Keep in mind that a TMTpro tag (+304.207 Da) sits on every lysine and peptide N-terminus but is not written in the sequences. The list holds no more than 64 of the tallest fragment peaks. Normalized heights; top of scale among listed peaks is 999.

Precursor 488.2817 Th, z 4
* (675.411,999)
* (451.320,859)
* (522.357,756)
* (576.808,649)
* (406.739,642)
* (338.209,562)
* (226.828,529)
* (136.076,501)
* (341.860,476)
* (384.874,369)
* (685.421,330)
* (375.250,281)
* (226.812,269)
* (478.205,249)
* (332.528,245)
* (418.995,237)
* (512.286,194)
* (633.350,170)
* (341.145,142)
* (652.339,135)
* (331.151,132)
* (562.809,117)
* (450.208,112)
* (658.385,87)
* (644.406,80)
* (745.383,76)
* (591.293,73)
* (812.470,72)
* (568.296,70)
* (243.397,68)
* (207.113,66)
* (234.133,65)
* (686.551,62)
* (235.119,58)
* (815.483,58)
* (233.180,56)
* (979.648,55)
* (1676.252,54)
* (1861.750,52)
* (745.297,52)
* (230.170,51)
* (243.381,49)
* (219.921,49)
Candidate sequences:
  RVN(+0.98)HPNELYAK [98%]
Modified residues: deamidation on N3; Mass error: -0.2 ppm; Backbone bonds with an ion: 7 of 10; From protein: Small ribosomal subunit protein bS1 (rpsA, Q6MP05)
What each peak is: {"Imm-Y": 136.076, "internal HP": 235.119, "b(3)(2+)": 338.209, "internal PNE": 341.145, "b(6)(3+)": 341.860, "b(7)(3+)": 384.874, "b(4)(2+)": 406.739, "y(1)": 451.320, "internal HPNE": 478.205, "b(6)(2+)": 512.286, "y(2)": 522.357, "b(7)-NH3(2+)": 568.296, "b(7)(2+)": 576.808, "b(8)(2+)": 633.350, "b(3)-NH3": 658.385, "b(3)": 675.411, "y(3)": 685.421, "b(4)": 812.470}

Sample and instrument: Digestion protease: trypsin. Run on Orbitrap Fusion Lumos.